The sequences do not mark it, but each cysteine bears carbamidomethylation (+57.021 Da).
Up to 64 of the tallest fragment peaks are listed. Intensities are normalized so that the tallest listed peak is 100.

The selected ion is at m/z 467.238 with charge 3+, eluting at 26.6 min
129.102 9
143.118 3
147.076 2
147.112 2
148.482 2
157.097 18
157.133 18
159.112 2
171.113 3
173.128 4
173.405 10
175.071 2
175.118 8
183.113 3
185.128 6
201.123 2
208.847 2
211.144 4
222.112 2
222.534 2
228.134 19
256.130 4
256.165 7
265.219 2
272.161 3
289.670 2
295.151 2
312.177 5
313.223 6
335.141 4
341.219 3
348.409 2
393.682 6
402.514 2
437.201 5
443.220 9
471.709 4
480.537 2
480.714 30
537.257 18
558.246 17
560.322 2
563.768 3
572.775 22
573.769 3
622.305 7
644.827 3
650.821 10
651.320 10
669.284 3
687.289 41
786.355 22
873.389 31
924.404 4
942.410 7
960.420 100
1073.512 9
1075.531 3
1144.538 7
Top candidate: VGVAISSVEDMHR (prob. 99%)
Molecular formula: C58H98N18O20S; Theoretical neutral mass: 1398.6925 Da; Matched intensity: 89%; Taxon: Ferrimicrobium acidiphilum; Measured neutral mass: 1398.692 Da
Fragment annotation:
ion	m/z
y1	175.118
y2	312.177
y3	443.220
y3^2	222.112
y4	558.246
y5	687.289
y6	786.355
y6^2	393.682
y7	873.389
y7^2	437.201
y8	960.420
y8^2	480.714
y9	1073.512
y9^2	537.257
y10	1144.538
y10^2	572.775
y11^2	622.305
y12^2	650.821
b2	157.097
b3	256.165
y2-17	295.151
y5-18	669.284
y5-18^2	335.141
y8-18	942.410
y8-18^2	471.709
y10-18^2	563.768
a2	129.102
int(VA-28)	143.118
int(SS-28)	147.076
int(AI-28)	157.133
int(VA)	171.113
int(IS-28)	173.128
int(SS)	175.071
int(IS-18)	183.113
int(AI)	185.128
int(IS)	201.123
int(GVA)	228.134
int(AIS)	272.161
int(GVAI)	341.219
y12^2 13C	651.320

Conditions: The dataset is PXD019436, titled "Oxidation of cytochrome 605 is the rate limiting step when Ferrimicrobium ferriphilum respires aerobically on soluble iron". Species: Ferrimicrobium acidiphilum DSM 19497. The digest was prepared with trypsin. Fragmentation by HCD; spectra measured on Orbitrap Fusion.